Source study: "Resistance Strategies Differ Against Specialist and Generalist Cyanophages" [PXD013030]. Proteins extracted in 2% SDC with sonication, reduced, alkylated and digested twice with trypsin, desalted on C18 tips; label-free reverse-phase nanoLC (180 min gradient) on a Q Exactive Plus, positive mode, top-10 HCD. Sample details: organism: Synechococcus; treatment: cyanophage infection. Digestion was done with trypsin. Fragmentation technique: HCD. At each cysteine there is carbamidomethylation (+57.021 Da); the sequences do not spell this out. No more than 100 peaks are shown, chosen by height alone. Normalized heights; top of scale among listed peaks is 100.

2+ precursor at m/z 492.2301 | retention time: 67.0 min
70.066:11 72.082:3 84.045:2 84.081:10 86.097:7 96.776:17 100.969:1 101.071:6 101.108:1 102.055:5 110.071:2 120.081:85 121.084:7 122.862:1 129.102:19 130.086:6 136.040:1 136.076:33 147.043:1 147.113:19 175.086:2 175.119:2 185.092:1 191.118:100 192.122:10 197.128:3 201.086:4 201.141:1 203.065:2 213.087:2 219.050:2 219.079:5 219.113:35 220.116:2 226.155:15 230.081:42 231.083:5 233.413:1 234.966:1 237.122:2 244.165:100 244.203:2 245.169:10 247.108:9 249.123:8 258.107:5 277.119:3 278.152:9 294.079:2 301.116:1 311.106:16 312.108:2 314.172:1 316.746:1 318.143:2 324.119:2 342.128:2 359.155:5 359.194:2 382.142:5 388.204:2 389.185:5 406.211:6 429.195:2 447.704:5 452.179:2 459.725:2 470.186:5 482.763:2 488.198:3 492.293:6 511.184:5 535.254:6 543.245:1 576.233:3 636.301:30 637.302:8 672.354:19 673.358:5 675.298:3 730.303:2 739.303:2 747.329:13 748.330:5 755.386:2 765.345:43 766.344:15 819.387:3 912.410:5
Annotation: 84.045 is immonium E-H2O | 84.081 is immonium K-NH3 | 101.071 is immonium Q | 101.108 is immonium K | 102.055 is immonium E | 120.081 is immonium F | 121.084 is immonium F+i | 129.102 is y1-H2O | 130.086 is y1-NH3 | 147.113 is y1 | 191.118 is a2 | 192.122 is a2+i | 219.113 is b2 | 220.116 is b2+i | 249.123 is internal FE-CO | 258.107 is internal EQ | 277.119 is internal FE | 278.152 is y2 | 359.155 is internal TEQ | 388.204 is y3-H2O | 389.185 is y3-NH3 | 406.211 is y3 | 447.704 is y7-H2O(2+) | 488.198 is internal ETEQ | 535.254 is y4 | 636.301 is y5 | 637.302 is y5+i | 747.329 is y6-H2O | 748.330 is y6-H2O+i | 765.345 is y6 | 766.344 is y6+i | 912.410 is y7
Hits:
- AFETEQMK - 99%
Mods: none | Calculated mass: 982.4430 Da | Mass error: +2.7 ppm | Explained intensity: 55% | Precursor neutral mass: 982.446 Da | Residues whose order the peaks leave open: none
Another precursor seems to contribute: YM(+15.99)AEIDPK [z=2] - 244.165 is y2 | 311.106 is b2 | 359.194 is y3 | 382.142 is b3 | 511.184 is b4 | 672.354 is y6 | 819.387 is y7